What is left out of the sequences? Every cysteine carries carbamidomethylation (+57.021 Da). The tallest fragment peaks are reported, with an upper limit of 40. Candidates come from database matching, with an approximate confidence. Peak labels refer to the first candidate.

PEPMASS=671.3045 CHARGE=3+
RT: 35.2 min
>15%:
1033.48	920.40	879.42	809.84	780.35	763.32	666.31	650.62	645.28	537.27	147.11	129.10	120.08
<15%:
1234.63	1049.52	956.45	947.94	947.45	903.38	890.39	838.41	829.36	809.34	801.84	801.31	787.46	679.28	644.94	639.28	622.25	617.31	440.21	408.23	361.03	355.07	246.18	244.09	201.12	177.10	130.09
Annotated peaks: 147.11 is y_1; 408.23 is y_3; 537.27 is y_4; 666.31 is y_5; 780.35 is y_6; 879.42 is y_7; 440.21 is y_7^2; 1049.52 is y_9; 617.31 is y_11^2; 956.45 is y_16^2; 129.10 is y_1-H2O; 130.09 is y_1-NH3; 763.32 is y_6-NH3; 947.45 is y_16-H2O^2; 947.94 is y_16-NH3^2; 244.09 is NE internal; 120.08 is Imm-F
Peptide candidates:
  [Carbamyl]-GFKNECPSGIVNEENFK, good, 90%
Mods: carbamylation on the N-terminus
Molecular formula: C86H130N24O30S
Calculated monoisotopic mass: 2010.9105 Da
Error: -9.4 ppm
Bond coverage: 9 of 16
From protein: A-type potassium channel modulatory protein KCNIP2 (KCNIP2, Q9NS61)
Position in protein: 113-129
Stretches of unproven order: F2-C6, P7-S8, G9-I10, N15-F16

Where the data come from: Taxonomy: Homo sapiens. Protease for the digest: trypsin. Ions fragmented via HCD.